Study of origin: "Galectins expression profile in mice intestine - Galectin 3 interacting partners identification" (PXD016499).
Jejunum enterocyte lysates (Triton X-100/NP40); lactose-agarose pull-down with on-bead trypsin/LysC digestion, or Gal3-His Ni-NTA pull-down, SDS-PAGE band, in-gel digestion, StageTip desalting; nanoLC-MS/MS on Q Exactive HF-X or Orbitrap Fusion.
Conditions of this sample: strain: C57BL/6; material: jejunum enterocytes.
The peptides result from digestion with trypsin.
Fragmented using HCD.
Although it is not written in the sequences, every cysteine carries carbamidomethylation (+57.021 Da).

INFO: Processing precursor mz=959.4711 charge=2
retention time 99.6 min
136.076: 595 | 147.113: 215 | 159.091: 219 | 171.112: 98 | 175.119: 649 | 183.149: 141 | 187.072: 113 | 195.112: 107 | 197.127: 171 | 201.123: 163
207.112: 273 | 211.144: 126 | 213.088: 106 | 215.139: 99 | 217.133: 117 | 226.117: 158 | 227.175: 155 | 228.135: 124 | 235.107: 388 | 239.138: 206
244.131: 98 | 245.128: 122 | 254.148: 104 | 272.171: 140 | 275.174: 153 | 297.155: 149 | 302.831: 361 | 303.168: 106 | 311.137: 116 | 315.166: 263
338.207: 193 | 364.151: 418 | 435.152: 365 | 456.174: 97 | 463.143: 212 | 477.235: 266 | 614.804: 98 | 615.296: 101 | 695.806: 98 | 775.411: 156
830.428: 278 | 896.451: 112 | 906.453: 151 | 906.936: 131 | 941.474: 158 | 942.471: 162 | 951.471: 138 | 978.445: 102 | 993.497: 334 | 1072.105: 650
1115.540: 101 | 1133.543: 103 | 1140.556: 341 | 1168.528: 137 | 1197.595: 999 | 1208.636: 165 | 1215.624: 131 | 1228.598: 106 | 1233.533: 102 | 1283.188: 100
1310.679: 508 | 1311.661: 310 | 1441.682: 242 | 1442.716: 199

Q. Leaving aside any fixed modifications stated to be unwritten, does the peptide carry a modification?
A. Negative.

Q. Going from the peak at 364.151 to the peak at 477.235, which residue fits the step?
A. The distance between the peaks is 113.084, which fits the residue mass of leucine or isoleucine (L/I), 113.084.

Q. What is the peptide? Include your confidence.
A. AYELMLGFYGIQLEDR
Match confidence: 99%
Other contenders: -

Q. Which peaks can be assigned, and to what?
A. 1197.595 is y10, 175.119 is y1, 136.076 is immonium Y, 1310.679 is y11, 364.151 is b3, 235.107 is b2, 1140.556 is y9, 993.497 is y8, 830.428 is y7, 207.112 is a2, 477.235 is b4